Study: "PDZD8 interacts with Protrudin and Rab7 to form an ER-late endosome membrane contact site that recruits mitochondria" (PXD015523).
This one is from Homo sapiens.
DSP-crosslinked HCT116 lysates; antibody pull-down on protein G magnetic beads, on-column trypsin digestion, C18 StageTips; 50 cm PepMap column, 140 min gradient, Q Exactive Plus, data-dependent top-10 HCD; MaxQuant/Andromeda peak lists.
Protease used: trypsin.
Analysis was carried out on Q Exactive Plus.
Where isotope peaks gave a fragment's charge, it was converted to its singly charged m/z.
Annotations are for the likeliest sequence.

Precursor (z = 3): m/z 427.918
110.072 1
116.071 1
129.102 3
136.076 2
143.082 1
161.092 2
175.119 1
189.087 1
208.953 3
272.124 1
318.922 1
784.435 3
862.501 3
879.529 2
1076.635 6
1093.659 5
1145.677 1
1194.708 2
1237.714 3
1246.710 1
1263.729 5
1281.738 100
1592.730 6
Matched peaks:
* 161.09 = a2
* 175.12 = y1
* 189.09 = b2
* 272.12 = b3-H2O
* 862.50 = y7-NH3
* 879.53 = y7
* 1076.64 = y9-NH3
* 1093.66 = y9
* 1194.71 = y10
* 1281.74 = p
Interpretation: STTLPRPRPTR
Est. probability: 0.90
Modified residues: none; Elemental formula: C54H96N20O16; Bond coverage: 4 of 10; Taxon: Homo sapiens; Measured neutral mass: 1280.732 Da; Order not shown by the fragments: T3-L4, P5-T10